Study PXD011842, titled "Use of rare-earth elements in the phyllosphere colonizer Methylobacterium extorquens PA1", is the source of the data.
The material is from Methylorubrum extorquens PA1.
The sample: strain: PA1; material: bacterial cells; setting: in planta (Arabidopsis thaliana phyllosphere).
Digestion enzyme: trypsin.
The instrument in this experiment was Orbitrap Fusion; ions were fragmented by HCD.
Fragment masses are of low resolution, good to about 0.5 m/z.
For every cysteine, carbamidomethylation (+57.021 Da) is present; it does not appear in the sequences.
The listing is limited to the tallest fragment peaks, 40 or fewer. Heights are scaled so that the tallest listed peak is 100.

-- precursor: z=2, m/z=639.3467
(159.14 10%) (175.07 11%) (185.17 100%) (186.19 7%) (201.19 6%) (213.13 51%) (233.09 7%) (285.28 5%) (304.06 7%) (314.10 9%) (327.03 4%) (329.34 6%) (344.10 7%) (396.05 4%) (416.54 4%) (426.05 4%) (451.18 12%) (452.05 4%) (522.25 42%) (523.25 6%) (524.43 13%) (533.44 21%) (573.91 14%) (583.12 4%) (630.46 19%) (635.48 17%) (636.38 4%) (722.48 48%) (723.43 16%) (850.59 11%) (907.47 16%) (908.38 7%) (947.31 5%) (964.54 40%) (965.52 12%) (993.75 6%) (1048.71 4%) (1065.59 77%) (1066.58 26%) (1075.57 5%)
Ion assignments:
y1 +R: 175.07
y2 +E: 304.06
y3 +F: 451.18
y4 +A: 522.25
y5 +I: 635.48
y6 +S: 722.48
y7 +Q: 850.59
y7++: 426.05
y8 +G: 907.47
y9 +G: 964.54
y10 +T: 1065.59
y10++: 533.44
y11++ +V: 583.12
b2 +LV: 213.13
b3 +T: 314.10
y9-NH3: 947.31
y10-H2O++: 524.43
y11-H2O++: 573.91
a2: 185.17
a11: 1075.57
prec-H2O++: 630.46
y3 isotope: 452.05
y4 isotope: 523.25
y5 isotope: 636.38
y6 isotope: 723.43
y8 isotope: 908.38
y9 isotope: 965.52
y10 isotope: 1066.58
Potential peptides: {"LVTGGQSIAFER": "almost certain, 99%"}
PTMs: none | Formula: C56H92N16O18 | Matched intensity: 90% | From protein: 1,4-alpha-glucan branching enzyme GlgB (glgB, A0A1S1PA53) | Protein positions: 103-114 | Organism: Methylorubrum extorquens | Neutral mass: 1276.679 Da